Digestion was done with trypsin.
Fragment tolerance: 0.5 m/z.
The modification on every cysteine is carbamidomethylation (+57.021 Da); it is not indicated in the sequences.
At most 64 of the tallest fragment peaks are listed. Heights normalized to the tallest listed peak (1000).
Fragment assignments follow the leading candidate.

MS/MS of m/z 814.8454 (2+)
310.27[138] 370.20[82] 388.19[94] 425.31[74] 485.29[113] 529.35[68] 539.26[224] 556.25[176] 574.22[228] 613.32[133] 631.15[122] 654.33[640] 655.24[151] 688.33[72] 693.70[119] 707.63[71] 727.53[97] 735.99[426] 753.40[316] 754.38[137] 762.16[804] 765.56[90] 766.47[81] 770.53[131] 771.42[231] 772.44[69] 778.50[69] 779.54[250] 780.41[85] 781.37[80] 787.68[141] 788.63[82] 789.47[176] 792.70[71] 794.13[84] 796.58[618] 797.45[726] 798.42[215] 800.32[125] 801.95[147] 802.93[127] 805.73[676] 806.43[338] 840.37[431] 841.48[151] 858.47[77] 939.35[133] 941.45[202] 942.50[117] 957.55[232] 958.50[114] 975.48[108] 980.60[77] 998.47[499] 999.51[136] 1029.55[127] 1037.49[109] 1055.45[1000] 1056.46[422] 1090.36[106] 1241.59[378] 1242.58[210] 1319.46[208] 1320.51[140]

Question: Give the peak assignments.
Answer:
* 310.27 = y2 +YK
* 425.31 = y3 +D
* 539.26 = y4 +N
* 654.33 = y5 +D
* 753.40 = y6 +V
* 840.37 = y7 +S
* 941.45 = y8 +T
* 998.47 = y9 +G
* 1055.45 = y10 +G
* 1241.59 = y11 +W
* 707.63 = y13++ +GD
* 735.99 = y14++ +G
* 779.54 = y15++ +S
* 388.19 = b5
* 574.22 = b6 +W
* 631.15 = b7 +G
* 688.33 = b8 +G
* 789.47 = b9 +T
* 975.48 = b11 +SV
* 1090.36 = b12 +D
* 1319.46 = b14 +ND
* 980.60 = y9-H2O
* 1037.49 = y10-H2O
* 370.20 = b5-H2O
* 556.25 = b6-H2O
* 613.32 = b7-H2O
* 771.42 = b9-H2O
* 858.47 = b10-H2O
* 805.73 = precursor-H2O++
* 655.24 = y5 isotope
* 754.38 = y6 isotope
* 772.44 = b9-H2O isotope
* 841.48 = y7 isotope
* 942.50 = y8 isotope
* 999.51 = y9 isotope
* 1056.46 = y10 isotope
* 1242.58 = y11 isotope
* 1320.51 = b14 isotope

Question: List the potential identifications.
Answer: ASGGDWGGTSVDNDYK, 0.99